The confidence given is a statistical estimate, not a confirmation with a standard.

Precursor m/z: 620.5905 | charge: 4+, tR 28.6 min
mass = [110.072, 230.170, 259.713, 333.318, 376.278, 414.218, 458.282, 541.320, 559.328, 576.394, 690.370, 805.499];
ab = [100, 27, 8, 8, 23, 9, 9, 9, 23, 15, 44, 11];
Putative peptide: (+229.16)-DLTMHINVGAQQHTQSLK(+229.16) [0.90]
Formula: C101[13C]8H181N29[15N]2O32S
Calculated monoisotopic mass: 2478.3419 Da
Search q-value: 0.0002
From protein: Piwi-like protein 2 (piwil2, A2CEI6)
Protein positions: 589-606
Precursor neutral mass: 2478.333 Da
Residues whose order the peaks leave open: D1-L2, I6-H13, T14-Q15, S16-L17
Fragment ions:
376.278	y1
576.394	y3
805.499	y5
458.282	b2
559.328	b3
690.370	b4
414.218	b5 2+
541.320	b3-H2O
110.072	imm(H)
230.170	whole tag

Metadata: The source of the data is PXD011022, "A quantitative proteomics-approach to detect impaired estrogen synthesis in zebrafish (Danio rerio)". The biological source of the sample is Danio rerio. Experimental condition: material: testis; time: 21 days exposure. Digest: trypsin. Data were collected on Q Exactive.